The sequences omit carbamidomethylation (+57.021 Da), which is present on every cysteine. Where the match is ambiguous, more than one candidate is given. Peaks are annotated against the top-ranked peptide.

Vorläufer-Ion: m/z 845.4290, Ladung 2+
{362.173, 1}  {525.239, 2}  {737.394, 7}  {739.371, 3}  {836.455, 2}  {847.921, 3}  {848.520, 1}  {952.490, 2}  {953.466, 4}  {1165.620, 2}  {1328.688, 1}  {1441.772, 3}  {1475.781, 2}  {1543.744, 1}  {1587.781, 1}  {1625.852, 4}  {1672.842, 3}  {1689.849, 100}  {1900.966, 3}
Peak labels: 737.394 = y6, 836.455 = y7, 1165.620 = y9, 1328.688 = y10, 1441.772 = y11, 362.173 = b3, 525.239 = b4, 739.371 = b5, 953.466 = b7, 1543.744 = b12, 1689.849 = precursor
Assignment: TM[Oxidation]IYK[hydroxyisobutyryl]DVPENLHK (highly likely)
Modifications: oxidation on M2 and hydroxyisobutyrylation on K5 | Share of listed intensity explained: 86% | Protein match: Endoribonuclease LACTB2 (Lactb2, Q99KR3) | Protein positions: 243-255 | Measured neutral mass: 1688.843 Da | Order taken from the database: T1-M2, P8-H12

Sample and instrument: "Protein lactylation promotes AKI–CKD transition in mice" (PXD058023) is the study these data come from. In terms of species, the sample is from Mus musculus. The sample: material: kidney. For digestion, trypsin was used. What were the spectra measured on? timsTOF Pro. The software merged each recognised isotope cluster into one peak at charge 1.